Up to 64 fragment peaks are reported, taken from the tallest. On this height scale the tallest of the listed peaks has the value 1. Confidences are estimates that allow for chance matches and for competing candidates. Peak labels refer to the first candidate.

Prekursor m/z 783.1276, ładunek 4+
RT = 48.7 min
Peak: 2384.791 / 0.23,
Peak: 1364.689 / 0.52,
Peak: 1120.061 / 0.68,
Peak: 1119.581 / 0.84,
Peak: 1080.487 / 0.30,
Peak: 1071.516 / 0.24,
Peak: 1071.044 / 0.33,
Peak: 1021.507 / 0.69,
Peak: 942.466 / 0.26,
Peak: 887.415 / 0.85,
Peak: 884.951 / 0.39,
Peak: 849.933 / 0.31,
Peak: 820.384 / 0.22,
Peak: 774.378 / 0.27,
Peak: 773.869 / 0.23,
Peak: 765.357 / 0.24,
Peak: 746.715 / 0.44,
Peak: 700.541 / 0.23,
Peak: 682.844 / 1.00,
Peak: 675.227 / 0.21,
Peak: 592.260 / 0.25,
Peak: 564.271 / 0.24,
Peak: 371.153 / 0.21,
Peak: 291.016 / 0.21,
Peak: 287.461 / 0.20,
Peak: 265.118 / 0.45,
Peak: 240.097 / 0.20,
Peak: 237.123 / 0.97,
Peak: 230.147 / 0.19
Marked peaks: {"y(4)": 564.271, "y(8)": 1071.516, "y(11)": 1364.689, "y(11)^2": 682.844, "y(15)^2": 884.951, "y(16)^2": 942.466, "y(18)^2": 1021.507, "y(19)^2": 1071.044, "y(20)^2": 1119.581, "y(20)^3": 746.715, "b(2)": 265.118, "a(2)": 237.123, "internal GPDT": 371.153}
Call: TYEQGPDTPVSADAPVHPPVLEQHPYER
Estimated probability: 90%
Modified residues: none | Chemical formula: C139H205N37O46 | Monoisotopic mass: 3128.4839 Da | Precursor error: -0.8 ppm | From protein: AMP deaminase (AMPD2, A0A3Q1M723) | Organism: Bos taurus

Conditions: Species: Bos taurus. Peptides were produced with trypsin as the protease. Measurements were performed with Q Exactive HF as the instrument.